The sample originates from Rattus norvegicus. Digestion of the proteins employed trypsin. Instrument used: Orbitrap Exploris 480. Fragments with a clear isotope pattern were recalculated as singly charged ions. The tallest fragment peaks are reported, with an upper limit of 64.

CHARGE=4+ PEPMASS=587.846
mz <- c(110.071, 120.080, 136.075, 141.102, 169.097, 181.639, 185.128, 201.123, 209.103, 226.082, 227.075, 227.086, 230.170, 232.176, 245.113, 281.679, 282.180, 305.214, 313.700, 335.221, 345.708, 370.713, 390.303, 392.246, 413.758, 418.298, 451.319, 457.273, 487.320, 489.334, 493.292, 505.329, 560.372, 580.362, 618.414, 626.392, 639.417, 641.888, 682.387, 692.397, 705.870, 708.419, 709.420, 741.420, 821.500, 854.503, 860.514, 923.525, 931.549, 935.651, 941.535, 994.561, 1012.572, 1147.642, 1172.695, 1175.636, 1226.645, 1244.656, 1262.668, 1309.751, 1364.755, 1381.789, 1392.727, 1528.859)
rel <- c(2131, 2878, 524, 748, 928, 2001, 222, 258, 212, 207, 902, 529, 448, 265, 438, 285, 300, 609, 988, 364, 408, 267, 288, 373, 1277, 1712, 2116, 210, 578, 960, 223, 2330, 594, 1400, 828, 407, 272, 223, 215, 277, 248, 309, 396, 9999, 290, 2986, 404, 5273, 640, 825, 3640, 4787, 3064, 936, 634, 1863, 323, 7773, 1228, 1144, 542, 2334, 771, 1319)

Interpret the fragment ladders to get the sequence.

Precursor neutral mass is 2347.355 Da (m/z 587.846, charge state 4+).

From the C-terminus, the y series, with water plus one proton (19.018) as its origin:
y1 451.319: +432.301 = K(+304.21)
y2 580.362: +129.043 = E
y3 708.419: +128.057 = Q
y4 821.500: +113.081 = L/I
Spacing between the final y ion and MH+: 1526.86 = a stretch that the mass alone does not identify

b series, N-terminal end first, starting from the mass of a proton (1.007):
b1 418.298: +417.291 = L/I with the terminal +304.21
b2 505.329: +87.031 = S
b3 618.414: +113.085 = L/I
b5 860.514: +242.100 = a gap, perhaps N + Q
b6 931.549: +71.035 = A
b8 1172.695: +241.146 = a gap, perhaps L/I + Q
b9 1309.751: +137.056 = H

Across the two ladders, b 1309.751 to the complement of y 821.500: 218.12 = a gap, perhaps A + F

These steps get as far as (+304.21)-LSL<242.100>A<241.146>H<218.12>LQEK(+304.21), leaving the gaps open. L = Leu or Ile.

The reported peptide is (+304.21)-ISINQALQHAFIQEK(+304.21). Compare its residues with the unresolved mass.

NQ weighs 242.102, for the gap of 242.100.
LQ weighs 241.143, for the gap of 241.146.
AF weighs 218.106, for the gap of 218.12.
Its calculated mass is 2347.351 Da, and the precursor gives 2347.355.

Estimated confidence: firm, 99%
Fragment matches:
immonium H 110.071
immonium F 120.080
y2-H2O++ 281.679
intact tag 305.214
y3-H2O++ 345.708
a1 390.303
b1 418.298
y1 451.319
b2-H2O 487.320
b2 505.329
y2 580.362
b3 618.414
b10-NH3++ 682.387
y3 708.419
y4 821.500
b5 860.514
b6 931.549
b8 1172.695
b9 1309.751